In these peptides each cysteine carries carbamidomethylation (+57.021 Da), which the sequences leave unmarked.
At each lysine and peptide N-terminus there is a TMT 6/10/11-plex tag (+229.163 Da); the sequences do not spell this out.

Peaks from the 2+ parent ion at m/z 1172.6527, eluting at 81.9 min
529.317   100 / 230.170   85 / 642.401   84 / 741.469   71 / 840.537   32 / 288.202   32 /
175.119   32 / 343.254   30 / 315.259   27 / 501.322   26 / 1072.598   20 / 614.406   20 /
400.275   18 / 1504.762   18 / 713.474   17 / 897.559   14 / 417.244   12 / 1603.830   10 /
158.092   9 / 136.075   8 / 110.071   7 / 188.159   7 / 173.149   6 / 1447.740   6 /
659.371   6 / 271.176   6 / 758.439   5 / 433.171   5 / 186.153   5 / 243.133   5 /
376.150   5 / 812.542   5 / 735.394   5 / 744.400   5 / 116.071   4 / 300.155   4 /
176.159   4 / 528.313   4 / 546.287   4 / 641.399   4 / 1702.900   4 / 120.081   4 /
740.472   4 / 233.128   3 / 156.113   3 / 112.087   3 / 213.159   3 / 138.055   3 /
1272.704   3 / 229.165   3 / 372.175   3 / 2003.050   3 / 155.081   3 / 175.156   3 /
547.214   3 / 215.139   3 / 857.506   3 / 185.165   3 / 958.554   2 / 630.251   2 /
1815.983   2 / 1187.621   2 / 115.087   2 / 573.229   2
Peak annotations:
ion	m/z
y1 +R	175.119
y2 +L	288.202
y3 +E	417.244
y4 +E	546.287
y5 +L	659.371
y6 +V	758.439
y7 +V	857.506
y8 +T	958.554
y9 +N	1072.598
y10 +D	1187.621
y12 +PY	1447.740
y13 +G	1504.762
y14 +V	1603.830
y15 +V	1702.900
y16 +L	1815.983
b1 +L	343.254
b2 +G	400.275
b3 +E	529.317
b4 +L	642.401
b5 +V	741.469
b6 +V	840.537
b7 +G	897.559
b10 +PYD	1272.704
y1-NH3	158.092
y2-NH3	271.176
a1	315.259
a3	501.322
a4	614.406
a5	713.474
a6	812.542
GP internal	155.081
LV-CO internal	185.165
LV internal	213.159
EL-CO internal	215.139
EL internal	243.133
GEL internal	300.155
LEE internal	372.175
PYD internal	376.150
GPYD internal	433.171
immonium R-NH3	112.087
immonium Y	136.075
whole tag	230.170
Suggested sequence: LGELVVGPYDNTVVLEELR (confidence 99%)
Mods: only the fixed ones
Molecular formula: C103[13C]4H175N24[15N]O33
Theoretical neutral mass: 2343.2889 Da
Mass error: +0.8 ppm
Intensity explained: 90%
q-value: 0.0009

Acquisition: The origin of the sample is Homo sapiens. Experimental condition: run type: fraction series; material: corneal stroma tissue (surgical lenticule); clinical group: myopia; tmt channels: low myopia (3 pools) and high myopia (3 pools); fraction: fraction 5. Peptides were produced with trypsin as the protease. Fragmentation: HCD; instrument: Q Exactive.